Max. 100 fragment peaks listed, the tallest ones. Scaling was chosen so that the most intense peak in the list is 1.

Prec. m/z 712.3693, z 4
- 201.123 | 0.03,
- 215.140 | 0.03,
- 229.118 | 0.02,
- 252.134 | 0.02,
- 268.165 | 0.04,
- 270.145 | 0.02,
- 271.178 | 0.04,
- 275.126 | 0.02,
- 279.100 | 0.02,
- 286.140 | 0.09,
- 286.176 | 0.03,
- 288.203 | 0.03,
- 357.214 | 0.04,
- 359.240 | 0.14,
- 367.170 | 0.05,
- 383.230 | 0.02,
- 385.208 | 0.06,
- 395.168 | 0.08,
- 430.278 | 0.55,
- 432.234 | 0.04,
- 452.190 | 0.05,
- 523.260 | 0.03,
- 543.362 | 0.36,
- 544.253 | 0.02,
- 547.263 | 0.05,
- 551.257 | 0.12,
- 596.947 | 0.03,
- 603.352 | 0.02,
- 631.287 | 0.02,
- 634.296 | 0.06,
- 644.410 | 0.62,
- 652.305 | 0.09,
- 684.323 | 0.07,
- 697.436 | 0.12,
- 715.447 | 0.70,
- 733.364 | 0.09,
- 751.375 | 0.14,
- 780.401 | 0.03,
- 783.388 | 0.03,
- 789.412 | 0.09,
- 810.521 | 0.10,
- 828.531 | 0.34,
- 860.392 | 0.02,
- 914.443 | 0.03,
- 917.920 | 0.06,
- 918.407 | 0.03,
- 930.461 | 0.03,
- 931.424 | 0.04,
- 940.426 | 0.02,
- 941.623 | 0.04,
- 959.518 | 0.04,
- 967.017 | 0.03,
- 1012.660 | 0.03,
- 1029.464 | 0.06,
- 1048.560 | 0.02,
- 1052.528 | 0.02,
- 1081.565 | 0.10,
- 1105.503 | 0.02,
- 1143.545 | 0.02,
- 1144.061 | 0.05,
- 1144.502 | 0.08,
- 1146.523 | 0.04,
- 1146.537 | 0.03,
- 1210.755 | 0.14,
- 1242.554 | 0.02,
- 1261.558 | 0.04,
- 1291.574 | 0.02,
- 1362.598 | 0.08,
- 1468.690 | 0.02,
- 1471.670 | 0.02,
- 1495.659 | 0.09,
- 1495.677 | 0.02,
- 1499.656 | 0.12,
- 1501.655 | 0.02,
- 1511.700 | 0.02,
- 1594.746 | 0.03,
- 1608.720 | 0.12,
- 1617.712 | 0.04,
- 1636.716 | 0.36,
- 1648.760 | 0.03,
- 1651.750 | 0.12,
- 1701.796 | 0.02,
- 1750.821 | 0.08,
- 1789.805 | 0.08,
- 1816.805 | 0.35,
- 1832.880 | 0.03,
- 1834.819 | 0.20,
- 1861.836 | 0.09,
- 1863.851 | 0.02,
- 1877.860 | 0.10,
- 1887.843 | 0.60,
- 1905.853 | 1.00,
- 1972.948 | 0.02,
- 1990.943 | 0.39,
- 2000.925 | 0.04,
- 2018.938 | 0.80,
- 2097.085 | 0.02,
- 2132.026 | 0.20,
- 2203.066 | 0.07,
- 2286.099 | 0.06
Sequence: GEAHGVTVYDDFAHHPTAILATLAALR
Reliability: 99%
Elemental formula: C128H196N36O38
Theoretical neutral mass: 2845.4511 Da
Explained intensity: 83%
Neutral mass: 2845.448 Da
Residues the ladder does not order: G1-H4, F12-A13, P16-T17, L26-R27
Assigned peaks:
b18 1905.853
b19 2018.938
y7 715.447
y6 644.410
b18-18 1887.843
y4 430.278
a19 1990.943
b15 1636.716
y5 543.362
b17-18 1816.805
y8 828.531
b20 2132.026
b17 1834.819
b8 751.375
y3 359.240
y12 1210.755
y7-18 697.436
b6 551.257
b14 1499.656
a15 1608.720
a18 1877.860
y8-18 810.521
b8-18 733.364
b7 652.305
b4 395.168
b11 1144.502
b13 1362.598
b21 2203.066
b10 1029.464
b22-18 2286.099
b7-18 634.296
b17^2+ 917.920
a4 367.170
b5 452.190
TAI-18 internal 268.165
y2-17 271.178
b19-18 2000.925
GVTV internal 357.214
y9 941.623
y18^2+ 967.017
y10 1012.660
y2 288.203
b9 914.443
TAI internal 286.176
a6 523.260
TL internal 215.140
VT internal 201.123
a14 1471.670
PTA internal 270.145
PTAI internal 383.230
b22-18^2+ 1143.545
HH internal 275.126
y19^2+ 1048.560
PTA-18 internal 252.134
YD internal 279.100

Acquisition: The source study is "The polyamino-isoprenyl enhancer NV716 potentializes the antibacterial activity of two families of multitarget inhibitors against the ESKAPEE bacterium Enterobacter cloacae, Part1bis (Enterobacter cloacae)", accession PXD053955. Sample source (organism): Enterobacter cloacae. Sample conditions: strain: ATCC 23355; material: cell lysate; extract: streptavidin enrichment of click-labelled proteins. The protease here was trypsin. Mass spectrometer used: Q Exactive Plus. Charge deconvolution was applied to those fragments whose charge was readable.